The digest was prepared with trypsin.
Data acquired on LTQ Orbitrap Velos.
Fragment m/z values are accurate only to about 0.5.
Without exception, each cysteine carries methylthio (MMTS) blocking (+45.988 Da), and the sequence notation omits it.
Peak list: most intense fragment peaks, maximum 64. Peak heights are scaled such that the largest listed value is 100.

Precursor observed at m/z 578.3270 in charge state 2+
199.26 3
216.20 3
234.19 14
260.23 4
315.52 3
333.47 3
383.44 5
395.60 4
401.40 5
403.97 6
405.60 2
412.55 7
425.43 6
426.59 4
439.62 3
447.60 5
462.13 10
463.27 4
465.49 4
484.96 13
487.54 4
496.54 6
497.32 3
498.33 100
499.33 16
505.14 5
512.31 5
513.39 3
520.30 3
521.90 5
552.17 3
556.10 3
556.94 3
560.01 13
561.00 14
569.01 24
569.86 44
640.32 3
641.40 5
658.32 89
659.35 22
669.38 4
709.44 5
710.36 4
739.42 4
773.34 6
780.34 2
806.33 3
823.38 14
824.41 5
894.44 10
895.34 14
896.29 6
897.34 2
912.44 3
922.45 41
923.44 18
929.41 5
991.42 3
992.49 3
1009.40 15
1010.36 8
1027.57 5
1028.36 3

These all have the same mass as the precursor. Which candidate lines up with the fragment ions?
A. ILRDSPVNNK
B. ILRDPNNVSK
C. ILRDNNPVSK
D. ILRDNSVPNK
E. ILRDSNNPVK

ILRDPNNVSK, labeled B.

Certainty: high, 99%
Ion assignments:
m/z 199.26: a2
m/z 234.19: y2
m/z 383.44: b3
m/z 498.33: b4
m/z 499.33: b4 M+1
m/z 561.00: y5
m/z 569.01: prec-H2O²⁺
m/z 640.32: y6-H2O
m/z 658.32: y6
m/z 659.35: y6 M+1
m/z 709.44: b6
m/z 773.34: y7
m/z 806.33: b7-NH3
m/z 823.38: b7
m/z 824.41: b7 M+1
m/z 894.44: a8
m/z 912.44: y8-NH3
m/z 922.45: b8
m/z 923.44: b8 M+1
m/z 929.41: y8
m/z 991.42: b9-H2O
m/z 1009.40: b9
m/z 1010.36: b9 M+1